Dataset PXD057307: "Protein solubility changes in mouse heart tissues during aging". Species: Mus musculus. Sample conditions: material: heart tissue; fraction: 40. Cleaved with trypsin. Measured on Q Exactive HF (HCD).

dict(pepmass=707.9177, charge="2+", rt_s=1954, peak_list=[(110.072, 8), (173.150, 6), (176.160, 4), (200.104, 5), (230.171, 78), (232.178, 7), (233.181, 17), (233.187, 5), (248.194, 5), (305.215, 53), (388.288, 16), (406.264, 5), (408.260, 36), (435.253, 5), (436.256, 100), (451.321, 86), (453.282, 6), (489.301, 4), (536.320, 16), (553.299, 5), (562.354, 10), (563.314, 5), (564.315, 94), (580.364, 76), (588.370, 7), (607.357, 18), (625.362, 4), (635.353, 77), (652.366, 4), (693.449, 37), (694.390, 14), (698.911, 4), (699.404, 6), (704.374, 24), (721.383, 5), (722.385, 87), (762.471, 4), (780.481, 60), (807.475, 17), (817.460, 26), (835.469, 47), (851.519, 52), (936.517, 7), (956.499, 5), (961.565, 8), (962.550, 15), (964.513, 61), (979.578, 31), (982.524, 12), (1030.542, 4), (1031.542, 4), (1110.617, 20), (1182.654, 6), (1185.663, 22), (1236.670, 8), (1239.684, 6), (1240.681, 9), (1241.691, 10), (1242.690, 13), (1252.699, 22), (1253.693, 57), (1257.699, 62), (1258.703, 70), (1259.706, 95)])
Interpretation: [+304.2071]-MQASIEK[+304.2071] - very high, 99%
PTMs: a TMTpro tag on the N-terminus and a TMTpro tag on K7 | Chemical formula: C49[13C]14H109N11[15N]4O18S | Calculated monoisotopic mass: 1413.8147 Da | Precursor error: +4.4 ppm | Backbone bonds with an ion: 6 of 6 | Species: Mus musculus
Marked peaks: 200.104 = int QA, 305.215 = whole tag, 408.260 = a1, 436.256 = b1, 451.321 = y1, 536.320 = a2, 562.354 = y2-H2O, 564.315 = b2, 580.364 = y2, 607.357 = a3, 635.353 = b3, 693.449 = y3, 694.390 = a4, 698.911 = p-H2O²⁺, 699.404 = p-NH3²⁺, 704.374 = b4-H2O, 722.385 = b4, 762.471 = y4-H2O, 780.481 = y4, 807.475 = a5, 817.460 = b5-H2O, 835.469 = b5, 851.519 = y5, 936.517 = a6, 961.565 = y6-H2O, 962.550 = y6-NH3, 964.513 = b6, 979.578 = y6